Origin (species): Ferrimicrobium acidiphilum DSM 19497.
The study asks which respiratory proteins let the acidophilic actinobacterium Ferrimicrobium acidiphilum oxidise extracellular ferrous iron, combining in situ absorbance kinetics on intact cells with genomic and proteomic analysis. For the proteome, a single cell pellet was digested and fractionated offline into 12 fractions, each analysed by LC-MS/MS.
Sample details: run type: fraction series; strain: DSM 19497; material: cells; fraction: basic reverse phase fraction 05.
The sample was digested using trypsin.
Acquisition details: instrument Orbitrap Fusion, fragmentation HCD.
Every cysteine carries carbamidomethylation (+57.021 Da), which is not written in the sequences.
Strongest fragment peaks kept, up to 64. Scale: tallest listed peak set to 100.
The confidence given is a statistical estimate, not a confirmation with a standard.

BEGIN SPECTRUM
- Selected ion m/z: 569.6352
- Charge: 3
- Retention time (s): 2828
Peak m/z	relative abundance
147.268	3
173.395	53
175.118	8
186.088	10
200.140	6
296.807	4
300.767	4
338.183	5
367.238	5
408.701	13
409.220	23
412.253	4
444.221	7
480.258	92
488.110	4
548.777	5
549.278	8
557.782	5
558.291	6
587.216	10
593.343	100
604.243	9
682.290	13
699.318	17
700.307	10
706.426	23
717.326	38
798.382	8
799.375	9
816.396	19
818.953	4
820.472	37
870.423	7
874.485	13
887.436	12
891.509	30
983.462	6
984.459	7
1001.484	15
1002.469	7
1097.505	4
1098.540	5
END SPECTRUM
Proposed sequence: QQMDTLVANLLAAYR [firm, 99%]
Modified residues: none | Calculated mass: 1705.8821 Da | Error: +1.0 ppm | Cleavages seen: 10 of 14 | Protein's organism: Ferrimicrobium acidiphilum
Fragment assignments: {"y1": 175.118, "int AN": 186.088, "y2": 338.183, "y3": 409.220, "y4": 480.258, "b5-NH3": 587.216, "y5": 593.343, "b5": 604.243, "b6-H2O": 699.318, "b6-NH3": 700.307, "y6": 706.426, "b6": 717.326, "b7-H2O": 798.382, "b7-NH3": 799.375, "b7": 816.396, "y7": 820.472, "y8-NH3": 874.485, "b8": 887.436, "y8": 891.509, "b9-H2O": 983.462, "b9-NH3": 984.459, "b9": 1001.484}